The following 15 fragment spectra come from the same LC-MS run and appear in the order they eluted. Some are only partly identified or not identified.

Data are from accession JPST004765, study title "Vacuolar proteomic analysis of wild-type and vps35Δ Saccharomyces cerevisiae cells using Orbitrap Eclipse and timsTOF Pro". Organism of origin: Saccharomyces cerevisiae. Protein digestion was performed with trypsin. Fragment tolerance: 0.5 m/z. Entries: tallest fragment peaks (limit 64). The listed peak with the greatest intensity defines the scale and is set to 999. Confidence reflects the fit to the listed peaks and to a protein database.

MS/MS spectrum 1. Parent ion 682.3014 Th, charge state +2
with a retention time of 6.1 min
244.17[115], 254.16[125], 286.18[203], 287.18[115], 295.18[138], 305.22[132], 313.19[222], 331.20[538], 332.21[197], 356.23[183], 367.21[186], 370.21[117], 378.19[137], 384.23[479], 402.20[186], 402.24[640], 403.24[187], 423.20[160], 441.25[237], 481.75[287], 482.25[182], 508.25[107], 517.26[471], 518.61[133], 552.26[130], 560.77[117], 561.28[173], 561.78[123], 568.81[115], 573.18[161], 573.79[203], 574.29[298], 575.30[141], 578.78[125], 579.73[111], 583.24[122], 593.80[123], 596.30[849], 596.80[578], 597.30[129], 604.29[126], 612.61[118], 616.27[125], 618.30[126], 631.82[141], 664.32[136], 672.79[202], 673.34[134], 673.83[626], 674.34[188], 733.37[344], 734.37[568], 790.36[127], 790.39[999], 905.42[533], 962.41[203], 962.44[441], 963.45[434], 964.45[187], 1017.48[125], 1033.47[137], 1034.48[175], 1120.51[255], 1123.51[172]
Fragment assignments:
- 790.39: y8
- 596.30: y13^2
- 402.24: b5
- 331.20: b4
- 905.42: y9
- 384.23: b5-H2O
- 517.26: y11^2 or y5-H2O
- 962.44: y10
- 733.37: y7
- 574.29: b7
- 481.75: y10^2
- 1120.51: y12
- 441.25: b6-H2O
- 313.19: b4-H2O
- 367.21: y7^2
- 575.30: b7 isotope
- 631.82: y14^2
- 1033.47: y11
- 673.34: prec-H2O^2
- 305.22: y3
- 618.30: y6-H2O
- 560.77: y12^2
- 244.17: b3
Peptide call: TAASAGN[+0.9840]GPTDDGTK, high
Elemental formula: C53H86N16O26
Calculated monoisotopic mass: 1362.5899 Da
Matched intensity: 50%
From protein: Oxysterol-binding protein homolog 2 (OSH2, Q12451)
Species: Saccharomyces cerevisiae

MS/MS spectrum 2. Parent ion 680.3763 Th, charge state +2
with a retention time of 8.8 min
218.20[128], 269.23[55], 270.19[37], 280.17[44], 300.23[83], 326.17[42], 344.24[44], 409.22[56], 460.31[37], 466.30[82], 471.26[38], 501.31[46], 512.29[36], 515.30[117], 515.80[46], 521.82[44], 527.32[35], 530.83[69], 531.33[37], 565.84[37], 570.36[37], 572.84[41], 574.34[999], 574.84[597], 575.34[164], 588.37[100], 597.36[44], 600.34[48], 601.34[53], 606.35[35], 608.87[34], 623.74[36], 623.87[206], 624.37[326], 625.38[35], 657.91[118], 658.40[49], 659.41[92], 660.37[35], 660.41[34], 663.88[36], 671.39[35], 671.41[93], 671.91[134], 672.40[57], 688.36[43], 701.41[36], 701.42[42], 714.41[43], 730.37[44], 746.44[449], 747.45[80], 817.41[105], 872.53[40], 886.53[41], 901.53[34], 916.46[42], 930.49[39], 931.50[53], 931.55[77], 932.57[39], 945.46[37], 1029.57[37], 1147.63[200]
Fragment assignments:
- 574.34: y10^2
- 746.44: y7
- 623.87: y11^2
- 1147.63: y10
- 218.20: y2
- 515.30: b9^2
- 588.37: y5
- 671.41: prec-H2O^2
- 659.41: y6
- 300.23: b3
- 466.30: y8^2
- 747.45: y7 isotope
- 931.55: y8
- 530.83: y9^2
- 597.36: b5-NH3
- 701.42: b6
- 872.53: a8
- 932.57: y8 isotope
- 460.31: y4
- 1029.57: b9
- 570.36: y5-H2O
- 660.37: y6 isotope
Peptide call: IVSEK[+57.0215]SAQELAK, medium

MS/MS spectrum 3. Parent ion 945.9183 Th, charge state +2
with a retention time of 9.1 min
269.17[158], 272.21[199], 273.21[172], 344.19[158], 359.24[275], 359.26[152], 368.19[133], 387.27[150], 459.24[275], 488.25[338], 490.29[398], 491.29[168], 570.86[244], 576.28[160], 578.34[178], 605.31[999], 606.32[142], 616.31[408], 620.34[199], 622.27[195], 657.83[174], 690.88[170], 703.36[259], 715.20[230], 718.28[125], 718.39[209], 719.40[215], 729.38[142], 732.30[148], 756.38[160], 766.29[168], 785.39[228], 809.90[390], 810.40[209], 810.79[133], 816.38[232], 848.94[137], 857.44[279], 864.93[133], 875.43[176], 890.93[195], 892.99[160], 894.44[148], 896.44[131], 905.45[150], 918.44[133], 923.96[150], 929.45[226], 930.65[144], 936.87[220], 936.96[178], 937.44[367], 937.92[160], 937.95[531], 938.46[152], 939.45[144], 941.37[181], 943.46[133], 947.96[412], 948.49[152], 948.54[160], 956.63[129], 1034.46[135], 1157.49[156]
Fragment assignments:
- 605.31: y5
- 616.31: b7
- 490.29: y4
- 809.90: y15^2
- 488.25: b6
- 359.24: y3
- 929.45: y8-NH3
- 936.87: prec-H2O^2
- 718.39: y6
- 272.21: y2
- 491.29: y4 isotope
- 344.19: b4
- 930.65: y8-NH3 isotope
- 606.32: y5 isotope
Peptide call: GSQAGSQNTNNNIDMSPR, high
Elemental formula: C72H119N27O31S
Calculated monoisotopic mass: 1889.8286 Da
Matched intensity: 31%
From protein: Protein HBT1 (HBT1, Q07653)
Species: Saccharomyces cerevisiae
Specificity: one end was not made by the enzyme

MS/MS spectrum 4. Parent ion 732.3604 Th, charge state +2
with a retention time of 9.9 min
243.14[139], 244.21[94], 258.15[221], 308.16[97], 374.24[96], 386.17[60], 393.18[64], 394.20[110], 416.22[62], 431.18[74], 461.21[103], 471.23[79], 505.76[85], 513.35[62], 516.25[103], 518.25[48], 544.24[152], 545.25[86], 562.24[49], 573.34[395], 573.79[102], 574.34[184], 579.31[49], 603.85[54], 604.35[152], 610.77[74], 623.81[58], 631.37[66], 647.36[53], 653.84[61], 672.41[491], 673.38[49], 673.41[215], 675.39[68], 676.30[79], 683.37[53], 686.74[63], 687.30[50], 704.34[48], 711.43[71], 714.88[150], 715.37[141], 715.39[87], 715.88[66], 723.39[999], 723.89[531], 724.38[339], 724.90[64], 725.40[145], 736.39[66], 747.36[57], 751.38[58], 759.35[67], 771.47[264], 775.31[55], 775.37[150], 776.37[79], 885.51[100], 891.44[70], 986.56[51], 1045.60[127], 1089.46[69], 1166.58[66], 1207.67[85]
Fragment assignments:
- 723.39: prec-H2O^2
- 672.41: y7
- 573.34: y6
- 771.47: y8
- 258.15: b2
- 775.37: b7-NH3
- 461.21: b4-NH3
- 516.25: y5
- 885.51: y9
- 244.21: y2
- 676.30: b6-NH3
- 776.37: b7-NH3 isotope
- 891.44: b8
- 1089.46: b11-NH3
- 675.39: b6-H2O
- 393.18: a3
- 603.85: y12^2
- 986.56: y10
- 562.24: b5-NH3
- 579.31: b5
- 673.38: y7 isotope
Peptide call: QEYGTNVVGGTNPK, high
Elemental formula: C62H98N18O23
Calculated monoisotopic mass: 1462.7052 Da
Matched intensity: 44%
From protein: Succinate--CoA ligase [ADP-forming] subunit alpha, mitochondrial (LSC1, P53598)
Species: Saccharomyces cerevisiae
Specificity: one end was not made by the enzyme

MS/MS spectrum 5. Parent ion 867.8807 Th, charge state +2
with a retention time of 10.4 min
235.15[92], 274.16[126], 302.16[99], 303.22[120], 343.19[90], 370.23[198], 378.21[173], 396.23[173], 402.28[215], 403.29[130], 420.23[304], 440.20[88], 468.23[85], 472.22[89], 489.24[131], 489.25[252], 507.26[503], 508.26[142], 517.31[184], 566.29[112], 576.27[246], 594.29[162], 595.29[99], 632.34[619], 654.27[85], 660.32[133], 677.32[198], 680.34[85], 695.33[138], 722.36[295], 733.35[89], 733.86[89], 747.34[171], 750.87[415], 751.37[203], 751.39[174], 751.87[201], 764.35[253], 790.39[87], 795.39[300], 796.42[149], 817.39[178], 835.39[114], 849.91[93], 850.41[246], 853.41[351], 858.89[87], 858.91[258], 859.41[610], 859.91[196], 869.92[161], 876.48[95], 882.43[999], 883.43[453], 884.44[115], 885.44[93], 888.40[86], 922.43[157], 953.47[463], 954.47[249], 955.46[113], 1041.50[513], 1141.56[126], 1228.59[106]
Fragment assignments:
- 882.43: y7
- 632.34: y5
- 507.26: b5
- 953.47: y8
- 883.43: y7 isotope
- 750.87: y14^2
- 853.41: b9
- 795.39: y6
- 722.36: y13^2
- 858.91: prec-H2O^2
- 764.35: b8-H2O
- 489.25: b5-H2O
- 954.47: y8 isotope
- 576.27: b6-H2O
- 402.28: y3
- 677.32: b7-H2O
- 517.31: y4
- 594.29: b6
- 922.43: b10-H2O
- 796.42: y6 isotope
- 508.26: b5 isotope
- 695.33: b7
- 274.16: b3-H2O
- 1141.56: y10
- 303.22: y2
- 835.39: b9-H2O
- 566.29: a6
- 1228.59: y11
- 235.15: b2
Peptide call: SFGSQSTSASYDDVQR, high
Elemental formula: C71H107N21O30
Calculated monoisotopic mass: 1733.7493 Da
Matched intensity: 58%
From protein: Vacuole transporter chaperone complex subunit 5 (VTC5, P38966)
Species: Saccharomyces cerevisiae
Specificity: one end was not made by the enzyme

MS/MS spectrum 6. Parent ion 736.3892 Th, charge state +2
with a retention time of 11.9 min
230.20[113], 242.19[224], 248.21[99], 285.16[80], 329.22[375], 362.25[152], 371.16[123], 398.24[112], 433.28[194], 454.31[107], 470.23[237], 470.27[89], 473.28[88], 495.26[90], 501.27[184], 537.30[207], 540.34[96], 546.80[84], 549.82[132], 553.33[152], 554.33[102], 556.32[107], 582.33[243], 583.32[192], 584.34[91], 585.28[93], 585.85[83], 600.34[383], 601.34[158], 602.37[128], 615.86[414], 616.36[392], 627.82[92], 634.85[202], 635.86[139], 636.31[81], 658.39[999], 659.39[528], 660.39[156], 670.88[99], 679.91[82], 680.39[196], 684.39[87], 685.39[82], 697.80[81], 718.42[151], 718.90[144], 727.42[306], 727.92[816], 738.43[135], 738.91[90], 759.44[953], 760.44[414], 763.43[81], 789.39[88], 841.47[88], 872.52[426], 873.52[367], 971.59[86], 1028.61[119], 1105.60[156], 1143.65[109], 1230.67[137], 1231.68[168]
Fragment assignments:
- 658.39: y7
- 759.44: y8
- 659.39: y7 isotope
- 872.52: y9
- 615.86: y13^2
- 760.44: y8 isotope
- 600.34: b6
- 329.22: b3
- 727.42: prec-H2O^2
- 582.33: b6-H2O
- 242.19: b2
- 433.28: y4
- 501.27: b5
- 601.34: y6
- 362.25: y3
- 1230.67: y13
- 1028.61: y11
- 230.20: y2-H2O
- 1143.65: y12
- 248.21: y2
- 473.28: a5
- 971.59: y10
- 679.91: y14^2
Peptide call: LQSN[+0.9840]GVLTGPAANTK, high
Elemental formula: C62H106N18O23
Calculated monoisotopic mass: 1470.7678 Da
Matched intensity: 52%
From protein: Chromatin structure-remodeling complex subunit RSC9 (RSC9, Q03124)
Species: Saccharomyces cerevisiae

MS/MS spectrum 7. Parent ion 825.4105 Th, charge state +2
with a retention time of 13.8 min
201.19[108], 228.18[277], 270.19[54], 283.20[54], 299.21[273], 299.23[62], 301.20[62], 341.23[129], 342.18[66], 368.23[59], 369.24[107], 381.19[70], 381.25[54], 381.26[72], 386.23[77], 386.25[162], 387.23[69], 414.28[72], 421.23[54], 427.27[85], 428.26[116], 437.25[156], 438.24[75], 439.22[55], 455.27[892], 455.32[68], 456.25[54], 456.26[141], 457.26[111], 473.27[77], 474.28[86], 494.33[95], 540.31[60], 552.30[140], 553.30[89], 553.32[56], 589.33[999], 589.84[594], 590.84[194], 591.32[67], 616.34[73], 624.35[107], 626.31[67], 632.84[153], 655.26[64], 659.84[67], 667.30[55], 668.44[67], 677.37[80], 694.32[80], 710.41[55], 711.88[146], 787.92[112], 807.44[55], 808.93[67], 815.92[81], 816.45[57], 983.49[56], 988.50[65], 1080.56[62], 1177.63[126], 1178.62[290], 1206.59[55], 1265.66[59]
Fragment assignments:
- 589.33: y11^2
- 455.27: b5-H2O
- 228.18: b2
- 299.21: b3
- 386.25: b4
- 632.84: y12^2
- 711.88: y14^2
- 552.30: b6-H2O
- 1177.63: y11
- 369.24: b4-NH3
- 494.33: y4
- 473.27: b5
- 381.26: y3
- 591.32: y5-NH3
- 1080.56: y10
- 368.23: b4-H2O
- 816.45: prec-H2O^2
- 983.49: y9
- 667.30: b7
Peptide call: NIASSPPSSSNNIFSK, high
Elemental formula: C70H112N20O26
Calculated monoisotopic mass: 1648.8057 Da
Matched intensity: 47%
From protein: Phospholipid-transporting ATPase NEO1 (NEO1, P40527)
Species: Saccharomyces cerevisiae
Specificity: one end was not made by the enzyme

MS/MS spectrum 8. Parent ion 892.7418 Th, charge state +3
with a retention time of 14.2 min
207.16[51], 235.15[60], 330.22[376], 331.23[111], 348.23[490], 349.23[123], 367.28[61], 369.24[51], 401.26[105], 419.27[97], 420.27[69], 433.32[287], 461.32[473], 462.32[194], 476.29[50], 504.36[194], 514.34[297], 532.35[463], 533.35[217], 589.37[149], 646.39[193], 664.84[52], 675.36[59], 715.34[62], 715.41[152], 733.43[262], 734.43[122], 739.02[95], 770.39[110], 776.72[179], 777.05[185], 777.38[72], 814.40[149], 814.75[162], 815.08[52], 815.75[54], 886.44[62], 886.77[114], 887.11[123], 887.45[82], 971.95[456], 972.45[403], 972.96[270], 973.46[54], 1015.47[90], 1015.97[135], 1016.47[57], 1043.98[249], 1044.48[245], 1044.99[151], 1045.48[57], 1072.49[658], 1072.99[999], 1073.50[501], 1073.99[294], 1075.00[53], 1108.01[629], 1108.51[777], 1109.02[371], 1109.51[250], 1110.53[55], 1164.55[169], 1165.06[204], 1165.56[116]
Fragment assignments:
- 1072.49: y21^2
- 1108.01: y22^2
- 348.23: b3
- 461.32: b4
- 532.35: b5
- 971.95: y18^2
- 330.22: b3-H2O
- 514.34: b5-H2O
- 433.32: a4
- 733.43: b8
- 1109.51: y10
- 1043.98: y20^2
- 533.35: b5 isotope
- 462.32: b4 isotope
- 504.36: a5
- 646.39: b7
- 777.05: y23^3
- 1164.55: y23^2
- 715.41: b8-H2O or y21^3
- 589.37: b6
- 734.43: b8 isotope
- 886.77: prec-H2O^3
- 770.39: y7
- 739.02: y22^3
- 1015.47: y19^2
- 367.28: b8^2
- 235.15: b2
- 1110.53: y10 isotope
- 369.24: y3
- 207.16: a2
Peptide call: FSIIAGGSPSSSQEAFDSHGNTEHGR picked at isotope +1, fairly high
Elemental formula: C112H167N35O42
Calculated monoisotopic mass: 2674.2008 Da
Matched intensity: 53%
From protein: Vacuolar zinc transporter ZRC1 (ZRC1, P20107)
Species: Saccharomyces cerevisiae

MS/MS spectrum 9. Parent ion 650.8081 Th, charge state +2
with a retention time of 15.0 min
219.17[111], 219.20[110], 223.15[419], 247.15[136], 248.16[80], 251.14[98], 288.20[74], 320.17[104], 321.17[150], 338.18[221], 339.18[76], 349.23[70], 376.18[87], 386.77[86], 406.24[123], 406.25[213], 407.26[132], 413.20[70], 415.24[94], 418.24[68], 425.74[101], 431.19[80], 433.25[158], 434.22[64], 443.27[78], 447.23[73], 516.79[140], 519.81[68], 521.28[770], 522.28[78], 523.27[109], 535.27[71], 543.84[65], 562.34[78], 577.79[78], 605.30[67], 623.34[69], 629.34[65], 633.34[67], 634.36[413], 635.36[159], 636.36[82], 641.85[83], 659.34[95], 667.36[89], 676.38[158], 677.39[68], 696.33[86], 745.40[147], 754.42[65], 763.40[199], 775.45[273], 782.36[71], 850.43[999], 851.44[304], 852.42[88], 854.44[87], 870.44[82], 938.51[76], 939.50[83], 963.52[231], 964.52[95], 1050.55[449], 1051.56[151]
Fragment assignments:
- 850.43: y8
- 521.28: y5
- 1050.55: y10
- 223.15: a2
- 634.36: y6
- 851.44: y8 isotope
- 963.52: y9
- 338.18: b3
- 406.25: y4
- 763.40: y7
- 635.36: y6 isotope
- 433.25: b4-H2O
- 1051.56: y10 isotope
- 745.40: y7-H2O
- 320.17: b3-H2O
- 425.74: y8^2
- 251.14: b2
- 964.52: y9 isotope
- 667.36: b6
- 641.85: prec-H2O^2
- 522.28: y5 isotope
- 349.23: y3
Peptide call: SYSLSELN[+0.9840]GMAK, fairly high
Elemental formula: C55H89N13O21S
Calculated monoisotopic mass: 1299.6017 Da
Matched intensity: 59%
From protein: Putative uncharacterized protein YHR045W (YHR045W, P38775)
Species: Saccharomyces cerevisiae

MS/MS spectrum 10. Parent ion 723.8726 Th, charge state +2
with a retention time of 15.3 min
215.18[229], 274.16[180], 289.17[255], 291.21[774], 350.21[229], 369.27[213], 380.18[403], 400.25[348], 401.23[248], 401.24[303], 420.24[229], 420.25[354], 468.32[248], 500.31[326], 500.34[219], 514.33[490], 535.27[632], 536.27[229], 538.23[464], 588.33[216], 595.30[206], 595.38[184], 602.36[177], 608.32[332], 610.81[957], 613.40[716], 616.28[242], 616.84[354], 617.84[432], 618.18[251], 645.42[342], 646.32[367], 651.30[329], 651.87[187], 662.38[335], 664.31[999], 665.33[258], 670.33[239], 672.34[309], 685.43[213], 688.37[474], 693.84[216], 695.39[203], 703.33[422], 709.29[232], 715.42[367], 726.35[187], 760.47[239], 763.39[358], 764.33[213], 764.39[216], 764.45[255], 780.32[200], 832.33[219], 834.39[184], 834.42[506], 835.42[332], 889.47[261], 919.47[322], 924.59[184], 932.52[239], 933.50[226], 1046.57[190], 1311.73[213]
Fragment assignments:
- 664.31: y6
- 291.21: y3
- 613.40: b6
- 535.27: y5
- 834.42: y8
- 514.33: b5
- 763.39: y7
- 420.25: y4
- 616.84: y12^2
- 835.42: y8 isotope
- 665.33: y6 isotope
- 401.23: b4
- 215.18: b2
- 536.27: y5 isotope
- 933.50: y9
- 764.33: y7 isotope
- 595.30: b6-H2O
- 1046.57: y10
- 274.16: y3-NH3
Peptide call: ITADLVAVEN[+0.9840]ESGK, fairly high
Elemental formula: C61H103N15O25
Calculated monoisotopic mass: 1445.7250 Da
Matched intensity: 37%
From protein: Phosphatidylinositol transfer protein PDR16 (PDR16, P53860)
Species: Saccharomyces cerevisiae

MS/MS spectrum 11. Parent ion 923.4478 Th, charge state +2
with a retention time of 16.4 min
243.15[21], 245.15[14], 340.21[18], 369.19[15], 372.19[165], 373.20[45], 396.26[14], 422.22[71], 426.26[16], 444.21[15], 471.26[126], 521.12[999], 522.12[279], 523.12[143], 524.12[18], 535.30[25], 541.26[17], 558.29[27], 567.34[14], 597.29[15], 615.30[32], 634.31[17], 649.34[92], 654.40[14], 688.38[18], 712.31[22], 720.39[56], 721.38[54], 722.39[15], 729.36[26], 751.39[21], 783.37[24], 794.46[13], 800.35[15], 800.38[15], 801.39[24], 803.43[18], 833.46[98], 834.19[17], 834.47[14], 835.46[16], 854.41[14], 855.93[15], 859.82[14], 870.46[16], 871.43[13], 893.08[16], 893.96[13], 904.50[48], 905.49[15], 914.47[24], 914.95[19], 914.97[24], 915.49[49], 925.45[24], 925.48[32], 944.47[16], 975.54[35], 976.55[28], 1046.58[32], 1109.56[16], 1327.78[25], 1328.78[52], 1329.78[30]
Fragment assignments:
- 372.19: b3
- 471.26: b4
- 833.46: y7
- 649.34: y5
- 422.22: y3
- 720.39: y6
- 904.50: y8
- 373.20: b3 isotope
- 975.54: y9
- 925.48: b10-NH3
- 1046.58: y10
- 615.30: b6
- 558.29: b5
- 729.36: b7
- 535.30: y4
- 783.37: b8-NH3
- 712.31: b7-NH3
- 243.15: b2
- 905.49: y8 isotope
Peptide call: NQEVSGNAAAALANLC[+57.0215]SR, high
Elemental formula: C73H124N26O28S
Calculated monoisotopic mass: 1844.8799 Da
Matched intensity: 31%
From protein: Vacuolar protein 8 (VAC8, P39968)
Species: Saccharomyces cerevisiae
Specificity: one end was not made by the enzyme

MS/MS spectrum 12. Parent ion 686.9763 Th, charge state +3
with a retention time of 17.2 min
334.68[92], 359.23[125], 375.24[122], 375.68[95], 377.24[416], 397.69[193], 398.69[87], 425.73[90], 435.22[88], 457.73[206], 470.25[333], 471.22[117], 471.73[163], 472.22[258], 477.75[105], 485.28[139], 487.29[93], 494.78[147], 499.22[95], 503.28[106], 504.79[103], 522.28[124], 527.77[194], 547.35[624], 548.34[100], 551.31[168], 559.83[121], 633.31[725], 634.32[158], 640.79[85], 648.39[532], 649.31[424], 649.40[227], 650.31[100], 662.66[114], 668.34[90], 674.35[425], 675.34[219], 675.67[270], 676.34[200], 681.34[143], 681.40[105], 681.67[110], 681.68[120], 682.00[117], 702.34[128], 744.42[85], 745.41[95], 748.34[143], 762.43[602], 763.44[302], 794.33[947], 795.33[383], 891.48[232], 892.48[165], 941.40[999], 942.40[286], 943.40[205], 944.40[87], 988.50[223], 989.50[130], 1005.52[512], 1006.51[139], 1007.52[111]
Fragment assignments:
- 941.40: b7
- 794.33: b6
- 633.31: y11^2
- 547.35: y5
- 762.43: y7
- 648.39: y6
- 1005.52: y9
- 377.24: y3
- 795.33: b6 isotope
- 763.44: y7 isotope
- 942.40: b7 isotope
- 891.48: y8
- 527.77: b8^2
- 397.69: b6^2
- 892.48: y8 isotope
- 681.34: prec-H2O^3
- 1006.51: y9 isotope
- 359.23: y3-H2O
- 559.83: y10^2
- 503.28: y9^2
- 548.34: y5 isotope
- 745.41: y7-NH3
- 744.42: y7-H2O
Peptide call: GHFQ[+0.9840]YC[+57.0215]FLNENTGIETK, medium

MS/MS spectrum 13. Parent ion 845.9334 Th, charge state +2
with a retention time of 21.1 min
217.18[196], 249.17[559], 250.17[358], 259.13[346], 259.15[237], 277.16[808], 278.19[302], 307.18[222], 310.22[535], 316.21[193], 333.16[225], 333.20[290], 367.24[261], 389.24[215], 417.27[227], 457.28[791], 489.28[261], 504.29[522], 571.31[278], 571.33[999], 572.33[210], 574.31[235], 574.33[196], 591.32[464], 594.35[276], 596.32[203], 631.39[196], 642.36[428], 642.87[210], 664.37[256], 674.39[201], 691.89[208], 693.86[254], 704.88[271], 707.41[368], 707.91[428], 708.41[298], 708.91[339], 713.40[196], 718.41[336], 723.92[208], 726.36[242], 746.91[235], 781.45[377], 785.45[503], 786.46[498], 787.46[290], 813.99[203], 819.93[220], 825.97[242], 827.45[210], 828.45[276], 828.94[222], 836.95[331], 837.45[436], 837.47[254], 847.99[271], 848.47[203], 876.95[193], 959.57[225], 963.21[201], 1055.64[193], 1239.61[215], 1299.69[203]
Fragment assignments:
- 571.33: y4
- 277.16: b2
- 457.28: y3
- 249.17: a2
- 310.22: y2
- 504.29: b4
- 785.45: y6
- 591.32: b5
- 707.41: y12^2
- 259.13: b2-H2O
- 574.31: b5-NH3
- 572.33: y4 isotope
Peptide call: EFINSNSLTLNFYK picked at isotope +1, medium

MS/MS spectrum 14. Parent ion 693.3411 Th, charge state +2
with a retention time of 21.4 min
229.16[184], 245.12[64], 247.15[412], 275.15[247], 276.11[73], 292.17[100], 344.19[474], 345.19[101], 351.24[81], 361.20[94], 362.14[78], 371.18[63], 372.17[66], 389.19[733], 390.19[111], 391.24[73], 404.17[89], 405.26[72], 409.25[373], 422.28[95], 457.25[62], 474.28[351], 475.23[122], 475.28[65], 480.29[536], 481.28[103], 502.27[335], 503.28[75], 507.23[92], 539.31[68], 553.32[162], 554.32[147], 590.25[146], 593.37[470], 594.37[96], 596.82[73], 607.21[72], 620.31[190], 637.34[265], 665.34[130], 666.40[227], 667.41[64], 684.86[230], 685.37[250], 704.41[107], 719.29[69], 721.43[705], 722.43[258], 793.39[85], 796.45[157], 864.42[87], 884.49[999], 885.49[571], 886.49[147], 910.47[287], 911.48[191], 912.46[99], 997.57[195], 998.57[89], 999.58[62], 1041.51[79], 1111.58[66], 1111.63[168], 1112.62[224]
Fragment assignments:
- 884.49: y7
- 389.19: b3
- 721.43: y6
- 885.49: y7 isotope
- 480.29: y4
- 593.37: y5
- 409.25: y3
- 474.28: a4
- 502.27: b4
- 722.43: y6 isotope
- 1112.62: y9
- 997.57: y8
- 665.34: b5
- 390.19: b3 isotope
- 704.41: y6-NH3
- 481.28: y4 isotope
- 594.37: y5 isotope
- 361.20: a3
- 998.57: y8 isotope
- 793.39: b6
- 503.28: b4 isotope
- 372.17: b3-NH3
- 245.12: y2-NH3
- 371.18: b3-H2O
Peptide call: LC[+57.0215]N[+0.9840]LYQLAFDK, fairly high
Elemental formula: C63H96N14O19S
Calculated monoisotopic mass: 1384.6697 Da
Matched intensity: 54%
From protein: Autophagy-related protein 21 (ATG21, Q02887)
Species: Saccharomyces cerevisiae

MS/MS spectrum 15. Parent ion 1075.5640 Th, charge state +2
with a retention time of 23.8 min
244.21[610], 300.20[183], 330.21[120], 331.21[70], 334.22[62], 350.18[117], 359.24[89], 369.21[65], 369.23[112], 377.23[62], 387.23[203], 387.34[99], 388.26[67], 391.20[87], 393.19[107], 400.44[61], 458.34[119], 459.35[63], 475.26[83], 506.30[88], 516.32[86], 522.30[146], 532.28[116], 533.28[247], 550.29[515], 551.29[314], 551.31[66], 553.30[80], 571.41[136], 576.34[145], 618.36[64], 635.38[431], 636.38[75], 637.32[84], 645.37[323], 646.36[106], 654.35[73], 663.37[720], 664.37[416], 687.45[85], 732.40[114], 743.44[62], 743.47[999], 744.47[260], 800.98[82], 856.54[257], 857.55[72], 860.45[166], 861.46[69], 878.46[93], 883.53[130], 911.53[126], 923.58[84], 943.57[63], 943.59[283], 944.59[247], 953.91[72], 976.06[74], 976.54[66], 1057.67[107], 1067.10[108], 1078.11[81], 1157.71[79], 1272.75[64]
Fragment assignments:
- 743.47: y7
- 663.37: b6
- 244.21: y2
- 550.29: b5
- 635.38: a6
- 645.37: b6-H2O
- 943.59: y9
- 856.54: y8
- 533.28: b5-NH3
- 387.23: b4
- 860.45: b8-H2O
- 522.30: a5
- 571.41: y5
- 330.21: b3
- 458.34: y4
- 532.28: b5-H2O
- 732.40: b7-H2O
- 369.23: b4-H2O
- 646.36: b6-H2O isotope
- 878.46: b8
- 359.24: a4
- 800.98: y15^2
- 1157.71: y11
- 857.55: y8 isotope
- 976.54: b9-NH3
- 1272.75: y12
Peptide call: SLEGYISQDTLSIGDLTIPK, high
Elemental formula: C95H156N22O34
Calculated monoisotopic mass: 2149.1154 Da
Matched intensity: 60%
From protein: Saccharopepsin (PEP4, P07267)
Species: Saccharomyces cerevisiae
Specificity: one end was not made by the enzyme